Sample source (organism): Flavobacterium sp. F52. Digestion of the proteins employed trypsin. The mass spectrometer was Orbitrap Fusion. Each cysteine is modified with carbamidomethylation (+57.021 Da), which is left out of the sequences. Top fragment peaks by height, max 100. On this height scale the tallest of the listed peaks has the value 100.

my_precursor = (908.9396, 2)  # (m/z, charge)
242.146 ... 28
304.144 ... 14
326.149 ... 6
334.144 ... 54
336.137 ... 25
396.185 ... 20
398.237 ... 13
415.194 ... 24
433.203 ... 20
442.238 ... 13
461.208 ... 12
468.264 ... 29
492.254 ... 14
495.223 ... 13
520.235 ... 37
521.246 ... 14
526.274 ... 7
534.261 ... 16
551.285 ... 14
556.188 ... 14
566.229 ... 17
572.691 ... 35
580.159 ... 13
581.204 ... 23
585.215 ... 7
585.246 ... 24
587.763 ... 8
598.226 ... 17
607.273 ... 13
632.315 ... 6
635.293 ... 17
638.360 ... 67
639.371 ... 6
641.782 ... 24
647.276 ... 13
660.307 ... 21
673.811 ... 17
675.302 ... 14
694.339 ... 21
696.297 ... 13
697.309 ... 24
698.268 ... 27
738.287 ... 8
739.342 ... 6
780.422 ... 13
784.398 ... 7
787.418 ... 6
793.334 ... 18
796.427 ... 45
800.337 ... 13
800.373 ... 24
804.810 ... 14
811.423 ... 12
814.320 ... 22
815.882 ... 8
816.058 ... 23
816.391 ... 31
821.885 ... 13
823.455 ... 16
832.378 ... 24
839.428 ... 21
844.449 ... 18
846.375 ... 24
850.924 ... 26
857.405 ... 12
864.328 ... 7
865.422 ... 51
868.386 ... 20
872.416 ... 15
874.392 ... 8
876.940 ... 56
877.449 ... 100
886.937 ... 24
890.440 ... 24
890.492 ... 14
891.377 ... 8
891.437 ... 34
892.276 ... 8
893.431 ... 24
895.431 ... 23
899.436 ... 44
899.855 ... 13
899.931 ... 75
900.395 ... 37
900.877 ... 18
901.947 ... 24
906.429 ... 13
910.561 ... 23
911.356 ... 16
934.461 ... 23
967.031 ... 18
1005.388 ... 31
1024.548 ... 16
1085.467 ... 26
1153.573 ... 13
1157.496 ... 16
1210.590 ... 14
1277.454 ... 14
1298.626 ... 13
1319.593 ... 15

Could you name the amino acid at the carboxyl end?
K, lysine.

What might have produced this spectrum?
SVM(ox)VSSGEIN(deam)GTPVHASK
Match confidence: confident, 98%

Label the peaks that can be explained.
[(877.449, "precursor-CH4SO++ isotope"), (899.931, "precursor-H2O++"), (638.360, "y6"), (876.940, "precursor-CH4SO++"), (334.144, "b3"), (865.422, "y17++"), (796.427, "y8"), (520.235, "b5"), (893.431, "y9-H2O"), (415.194, "b4-H2O"), (433.203, "b4"), (793.334, "b8"), (1024.548, "y10"), (492.254, "int PVHAS"), (1210.590, "y12"), (442.238, "y4"), (607.273, "b6"), (906.429, "b9"), (1153.573, "y11"), (815.882, "y16++")]

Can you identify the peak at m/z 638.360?
mz=638.360; ion=y6; description=the last 6 residues (PVHASK), charge 1+

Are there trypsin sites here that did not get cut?
No missed cleavages.

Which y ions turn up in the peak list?
y4, y6, y8, y10, y11, y12, y16 and y17.